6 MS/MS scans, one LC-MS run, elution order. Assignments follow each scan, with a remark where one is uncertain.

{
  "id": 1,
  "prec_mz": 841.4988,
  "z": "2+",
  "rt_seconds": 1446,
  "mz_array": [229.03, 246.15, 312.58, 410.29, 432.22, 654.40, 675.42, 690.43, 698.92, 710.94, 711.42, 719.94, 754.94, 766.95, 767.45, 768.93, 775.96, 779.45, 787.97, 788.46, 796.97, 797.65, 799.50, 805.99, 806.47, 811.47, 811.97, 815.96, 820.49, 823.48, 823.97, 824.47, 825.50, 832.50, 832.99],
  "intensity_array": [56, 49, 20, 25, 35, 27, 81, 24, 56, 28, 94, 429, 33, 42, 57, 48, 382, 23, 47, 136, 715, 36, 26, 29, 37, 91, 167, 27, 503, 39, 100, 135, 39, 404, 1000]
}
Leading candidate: KDIQLARRIRGERA
Confidence: highly likely
Formula: C70H128N28O20
Error: -1.7 ppm
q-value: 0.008
Order taken from the database: K1-D2, I3-R7, R8-R10
Assigned peaks:
ion	m/z
y2+	246.15
y4+	432.22
y12++	719.94
b7+	825.50
b11++	654.40
b13++	796.97
y12-H2O++	710.94
y12-NH3++	711.42
y13-NH3++	768.93
b13-H2O++	787.97
b13-NH3++	788.46
precursor-H2O++	832.50
precursor-NH3++	832.99

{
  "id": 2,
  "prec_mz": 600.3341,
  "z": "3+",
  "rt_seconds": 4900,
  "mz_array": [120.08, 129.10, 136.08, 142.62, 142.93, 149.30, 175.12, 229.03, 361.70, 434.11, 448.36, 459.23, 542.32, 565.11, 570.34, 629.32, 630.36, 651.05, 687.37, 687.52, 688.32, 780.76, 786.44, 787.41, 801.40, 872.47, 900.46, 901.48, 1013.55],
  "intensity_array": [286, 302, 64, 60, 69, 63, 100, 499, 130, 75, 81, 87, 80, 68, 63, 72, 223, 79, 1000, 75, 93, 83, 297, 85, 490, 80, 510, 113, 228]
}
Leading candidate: KSDIDEIVLVGGSTRIP
Confidence: highly likely
Formula: C78H135N21O27
Error: -1.8 ppm
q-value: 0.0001
Order taken from the database: K1-E6, G12-P17
Assigned peaks:
ion	m/z
y6+	630.36
y7+	687.37
y8+	786.44
b6+	688.32
b7+	801.40
b8+	900.46
b9+	1013.55
a8+	872.47

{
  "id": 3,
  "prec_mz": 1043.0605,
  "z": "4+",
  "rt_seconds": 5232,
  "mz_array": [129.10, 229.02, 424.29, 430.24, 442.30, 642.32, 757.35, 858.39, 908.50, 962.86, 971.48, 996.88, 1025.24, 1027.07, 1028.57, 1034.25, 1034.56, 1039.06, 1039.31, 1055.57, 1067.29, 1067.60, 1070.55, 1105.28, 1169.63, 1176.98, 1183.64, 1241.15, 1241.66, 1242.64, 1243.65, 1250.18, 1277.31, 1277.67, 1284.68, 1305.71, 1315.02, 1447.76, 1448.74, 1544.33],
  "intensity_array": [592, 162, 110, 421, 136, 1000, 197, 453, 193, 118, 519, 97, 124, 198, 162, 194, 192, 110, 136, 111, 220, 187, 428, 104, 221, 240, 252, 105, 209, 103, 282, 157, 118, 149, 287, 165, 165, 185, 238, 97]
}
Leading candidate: KVLTPTQVKNRPTSISWDGLDSGKLYTLVLTDPDAPSR
Confidence: highly likely
Formula: C185H302N50O59
Error: -0.9 ppm
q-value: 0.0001
Order taken from the database: K1-T4, P5-G23, K24-L25, P33-D34, A35-R38
Assigned peaks:
ion	m/z
y4+	430.24
y6+	642.32
y7+	757.35
y8+	858.39
y9+	971.48
y10+	1070.55
y11+	1183.64
y12+	1284.68
y13+	1447.76
b4+	442.30
b23++	1241.15
b4-H2O+	424.29
b23++ iso1	1241.66

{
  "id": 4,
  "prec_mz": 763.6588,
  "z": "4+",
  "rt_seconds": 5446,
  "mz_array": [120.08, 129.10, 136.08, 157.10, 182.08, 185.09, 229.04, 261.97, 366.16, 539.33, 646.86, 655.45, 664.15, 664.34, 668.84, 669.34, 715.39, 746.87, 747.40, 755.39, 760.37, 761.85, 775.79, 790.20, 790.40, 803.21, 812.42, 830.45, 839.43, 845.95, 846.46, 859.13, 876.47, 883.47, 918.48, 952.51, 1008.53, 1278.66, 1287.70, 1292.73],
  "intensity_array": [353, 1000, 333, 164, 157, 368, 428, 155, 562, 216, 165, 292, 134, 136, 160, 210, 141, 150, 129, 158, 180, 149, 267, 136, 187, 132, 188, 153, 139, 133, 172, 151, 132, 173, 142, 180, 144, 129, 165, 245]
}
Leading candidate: KKILATPPQEDAPSVDIANIRMPSLPSY
Confidence: about even
Assigned peaks:
ion	m/z
y1+	182.08
y3+	366.16
b2++	129.10
b6+	655.45
b12+	1292.73
b12++	646.86
b16++	845.95
imm. Y	136.08
b16++ iso1	846.46

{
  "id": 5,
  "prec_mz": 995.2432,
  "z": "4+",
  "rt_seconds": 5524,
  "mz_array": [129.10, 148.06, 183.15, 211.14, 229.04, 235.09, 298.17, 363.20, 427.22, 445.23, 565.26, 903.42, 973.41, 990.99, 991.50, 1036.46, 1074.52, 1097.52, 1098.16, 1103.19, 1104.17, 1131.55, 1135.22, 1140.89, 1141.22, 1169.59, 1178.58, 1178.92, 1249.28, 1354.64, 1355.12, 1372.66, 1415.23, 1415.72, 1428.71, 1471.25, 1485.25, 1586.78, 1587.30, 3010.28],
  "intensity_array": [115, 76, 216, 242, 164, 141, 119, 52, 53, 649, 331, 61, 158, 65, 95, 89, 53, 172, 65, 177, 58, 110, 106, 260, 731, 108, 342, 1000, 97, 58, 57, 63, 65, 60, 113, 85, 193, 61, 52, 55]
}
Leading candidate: KAYSDPSTGEPATYGELQQRC(cam)RPDQLTGLSLLPLSE
Confidence: highly likely
Formula: C171H273N47O60S
Error: -1.0 ppm
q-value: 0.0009
Order taken from the database: K1-Y3, S4-D5, P6-E10, P11-D24, Q25-S30, P33-L34
Assigned peaks:
ion	m/z
y1+	148.06
y2+	235.09
y4+	445.23
b3+	363.20
b5+	565.26
b10+	1036.46
b24++	1354.64
b24+++	903.42
b30+++	1103.19
b31+++	1140.89
b32+++	1178.58
y4-H2O+	427.22
precursor-NH3++++	990.99
PLS internal	298.17
b31+++ iso1	1141.22
b32+++ iso1	1178.92

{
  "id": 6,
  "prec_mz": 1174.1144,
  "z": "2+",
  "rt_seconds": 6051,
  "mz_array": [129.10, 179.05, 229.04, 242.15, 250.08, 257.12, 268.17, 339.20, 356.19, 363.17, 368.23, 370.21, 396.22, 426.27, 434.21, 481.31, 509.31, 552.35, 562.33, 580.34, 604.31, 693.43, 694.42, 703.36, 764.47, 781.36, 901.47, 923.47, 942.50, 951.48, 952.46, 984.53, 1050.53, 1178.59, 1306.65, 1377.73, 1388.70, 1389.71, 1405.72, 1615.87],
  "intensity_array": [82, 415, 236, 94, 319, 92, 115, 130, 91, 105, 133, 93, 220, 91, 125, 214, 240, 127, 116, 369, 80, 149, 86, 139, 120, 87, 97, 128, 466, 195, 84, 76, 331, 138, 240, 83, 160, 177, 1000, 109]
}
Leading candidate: KNFYGGNGIVGAQVPLGAGIALAC(cam)
Confidence: almost certain
Formula: C105H167N29O30S
Error: -0.5 ppm
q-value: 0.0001
Order taken from the database: K1-N7, G8-I9, G11-A12, P15-L16, G17-A18, G19-I20
Assigned peaks:
ion	m/z
y1+	179.05
y2+	250.08
y3+	363.17
y4+	434.21
y6+	604.31
y10+	942.50
b7+	781.36
b9+	951.48
b10+	1050.53
b12+	1178.59
b13+	1306.65
b14+	1405.72
b14++	703.36
b16+	1615.87
b14-NH3+	1388.70
b21-NH3++	984.53
a9+	923.47
a14+	1377.73
LGA internal	242.15
GAQ internal	257.12
PLG internal	268.17
PLGA internal	339.20
VGAQ internal	356.19
AQVP internal	396.22
PLGAGI internal	509.31
b14-NH3+ iso1	1389.71

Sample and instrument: The sample analysed here came from Homo sapiens. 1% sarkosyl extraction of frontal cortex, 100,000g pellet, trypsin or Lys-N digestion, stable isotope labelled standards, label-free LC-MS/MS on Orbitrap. Conditions of this sample: material: frontal cortex; clinical group: Alzheimer's disease. enzyme=Lys-N. The instrument in this experiment was Orbitrap Eclipse; ions were fragmented by HCD.